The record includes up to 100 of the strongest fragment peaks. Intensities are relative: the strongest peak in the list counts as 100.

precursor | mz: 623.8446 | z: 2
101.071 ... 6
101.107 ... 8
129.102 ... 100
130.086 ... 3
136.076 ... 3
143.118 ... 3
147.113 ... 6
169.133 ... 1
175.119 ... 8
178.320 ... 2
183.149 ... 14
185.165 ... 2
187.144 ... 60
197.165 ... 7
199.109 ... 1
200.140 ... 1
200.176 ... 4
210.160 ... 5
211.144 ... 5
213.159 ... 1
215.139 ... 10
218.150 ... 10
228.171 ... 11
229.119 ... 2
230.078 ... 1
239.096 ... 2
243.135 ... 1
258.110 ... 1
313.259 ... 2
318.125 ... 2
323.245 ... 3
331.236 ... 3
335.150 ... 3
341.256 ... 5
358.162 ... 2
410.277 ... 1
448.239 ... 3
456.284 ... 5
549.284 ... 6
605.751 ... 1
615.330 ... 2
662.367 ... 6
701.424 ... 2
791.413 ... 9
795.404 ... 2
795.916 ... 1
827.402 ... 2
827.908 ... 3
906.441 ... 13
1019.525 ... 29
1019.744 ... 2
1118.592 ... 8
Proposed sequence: KVLDELTLC[+57.0215]R
Chance of being right: 0.99
Matched intensity: 35% | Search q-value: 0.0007
Peak identities:
1019.525	y8
906.441	y7
228.171	b2
791.413	y6
1118.592	y9
101.107	a1
175.119	y1
549.284	y4
662.367	y5
211.144	b2-17
456.284	b4
210.160	b2-18
341.256	b3
200.176	a2
448.239	y3
323.245	b3-18
335.150	y2
313.259	a3
318.125	y2-17
358.162	internal-LDE
615.330	parent-17^2+

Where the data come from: Organism: Xenopus laevis. Experimental condition: material: egg extract replicating chromatin; fraction: band 09. The sample was digested using trypsin. Acquired on Orbitrap Fusion Lumos.